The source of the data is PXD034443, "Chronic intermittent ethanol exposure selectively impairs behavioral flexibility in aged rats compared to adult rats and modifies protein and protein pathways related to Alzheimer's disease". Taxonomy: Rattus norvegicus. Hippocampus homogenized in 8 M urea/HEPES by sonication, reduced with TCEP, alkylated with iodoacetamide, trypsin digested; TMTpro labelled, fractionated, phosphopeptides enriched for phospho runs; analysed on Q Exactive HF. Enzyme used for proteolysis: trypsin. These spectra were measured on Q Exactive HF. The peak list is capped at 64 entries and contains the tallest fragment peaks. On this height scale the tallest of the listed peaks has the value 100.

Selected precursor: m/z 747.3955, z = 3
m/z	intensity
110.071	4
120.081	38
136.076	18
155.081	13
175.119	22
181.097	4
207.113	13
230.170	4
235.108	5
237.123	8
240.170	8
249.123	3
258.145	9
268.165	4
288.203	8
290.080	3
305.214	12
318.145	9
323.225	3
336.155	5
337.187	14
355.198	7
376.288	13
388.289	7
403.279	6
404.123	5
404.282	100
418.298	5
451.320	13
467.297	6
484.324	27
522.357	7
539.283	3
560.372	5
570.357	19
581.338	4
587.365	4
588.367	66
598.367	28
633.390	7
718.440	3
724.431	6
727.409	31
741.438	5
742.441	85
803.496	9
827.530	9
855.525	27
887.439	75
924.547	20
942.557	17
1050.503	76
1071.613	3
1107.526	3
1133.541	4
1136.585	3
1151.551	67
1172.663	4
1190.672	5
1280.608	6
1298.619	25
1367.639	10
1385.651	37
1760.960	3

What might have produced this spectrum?
(+304.21)-VPSPGISFTYC(+57.02)ENPVLR
P(correct): 99%

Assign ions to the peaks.
120.081 = imm(F), 136.076 = imm(Y), 155.081 = int. PG, 175.119 = y(1), 207.113 = int. SF-CO, 235.108 = int. SF, 249.123 = int. FT, 258.145 = int. GIS, 268.165 = int. PGI, 288.203 = y(2), 290.080 = int. C(+57.02)E, 305.214 = whole tag, 318.145 = int. SFT-H2O, 336.155 = int. SFT, 355.198 = int. SPGI, 376.288 = a(1), 404.123 = int. C(+57.02)EN, 404.282 = b(1), 467.297 = y(4)-NH3, 484.324 = y(4), 539.283 = int. PSPGIS, 560.372 = a(3), 570.357 = b(3)-H2O, 581.338 = y(5)-NH3, 588.367 = b(3), 598.367 = y(5), 724.431 = b(5)-H2O, 727.409 = y(6), 742.441 = b(5), 827.530 = a(6), 855.525 = b(6), 887.439 = y(7), 924.547 = b(7)-H2O, 942.557 = b(7), 1050.503 = y(8), 1071.613 = b(8)-H2O, 1133.541 = y(9)-H2O, 1151.551 = y(9), 1172.663 = b(9)-H2O, 1190.672 = b(9), 1280.608 = y(10)-H2O, 1298.619 = y(10), 1367.639 = y(11)-H2O, 1385.651 = y(11)

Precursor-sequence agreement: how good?
A theoretical m/z of 747.3950 puts the error at +0.7 ppm.

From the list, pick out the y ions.
y1, y2, y4, y5, y6, y7, y8, y9, y10 and y11.

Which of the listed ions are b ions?
b1, b3, b5, b6, b7 and b9.